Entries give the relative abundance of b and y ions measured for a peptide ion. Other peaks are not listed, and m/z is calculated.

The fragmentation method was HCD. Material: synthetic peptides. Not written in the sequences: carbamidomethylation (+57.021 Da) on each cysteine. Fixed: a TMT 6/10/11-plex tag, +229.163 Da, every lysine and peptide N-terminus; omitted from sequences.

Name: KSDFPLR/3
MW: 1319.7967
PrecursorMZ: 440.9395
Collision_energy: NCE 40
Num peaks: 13
175.119 44 y1
288.203 2 y2
294.218 2 b1++
337.734 2 b2++
385.256 8 y3
395.247 100 b3++
468.781 18 b4++
517.308 4 b5++
532.324 37 y4
647.351 1 y5
734.383 4 y6
789.487 3 b3
936.555 1 b4

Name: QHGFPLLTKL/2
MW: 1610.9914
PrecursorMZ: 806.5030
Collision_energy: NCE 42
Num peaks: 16
358.229 100 b1
489.360 31 y2
495.288 38 b2
552.309 78 b3
590.407 48 y3
699.378 54 b4
703.492 27 y4
796.430 6 b5
816.576 8 y5
909.514 16 b6
913.628 68 y6
1022.598 5 b7
1060.697 9 y7
1117.718 14 y8
1123.646 4 b8
1254.777 6 y9

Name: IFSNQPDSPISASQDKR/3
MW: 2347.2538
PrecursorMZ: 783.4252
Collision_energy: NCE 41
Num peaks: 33
175.119 37 y1
266.692 72 y2++
324.206 2 y3++
343.254 100 b1
388.235 2 y4++
431.751 3 y5++
467.269 6 y6++
490.323 71 b2
510.785 7 y7++
532.377 95 y2
567.327 2 y8++
577.355 54 b3
615.854 20 y9++
647.404 8 y3
659.370 40 y10++
691.398 68 b4
716.883 2 y11++
765.410 13 y12++
775.462 8 y4
819.456 72 b5
829.439 2 y13++
862.494 15 y5
916.509 11 b6
933.531 16 y6
1020.564 35 y7
1031.536 21 b7
1118.568 12 b8
1133.648 11 y8
1230.700 23 y9
1317.732 20 y10
1415.737 3 b11
1432.759 4 y11
1529.812 14 y12